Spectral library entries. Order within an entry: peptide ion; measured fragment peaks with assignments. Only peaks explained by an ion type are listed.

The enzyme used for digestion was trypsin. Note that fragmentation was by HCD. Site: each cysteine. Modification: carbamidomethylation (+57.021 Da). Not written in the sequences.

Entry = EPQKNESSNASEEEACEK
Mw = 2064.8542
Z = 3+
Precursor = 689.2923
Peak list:
209.0919	143 <b2-H2O>
258.1451	138 <y2-H2O>
276.1549	196 <y2>
337.1503	359 <b3-H2O>
346.1216	106 <int. SEE>
436.1857	355 <y3>
491.1945	158 <y8^2>
498.7223	103 <b9-H2O^2>
507.2247	350 <y4>
534.2405	780 <b10-H2O^2>
577.7576	119 <b11-H2O^2>
583.7323	165 <y10^2>
636.2639	470 <y5>
708.3312	310 <b6-H2O>
747.2939	124 <y6-H2O>
765.3074	450 <y6>
882.4016	205 <b8-H2O>
894.3498	521 <y7>
963.3694	146 <y8-H2O>
981.3815	999 <y8>
996.4384	269 <b9-H2O>
1052.4170	183 <y9>
Match probability: 0.99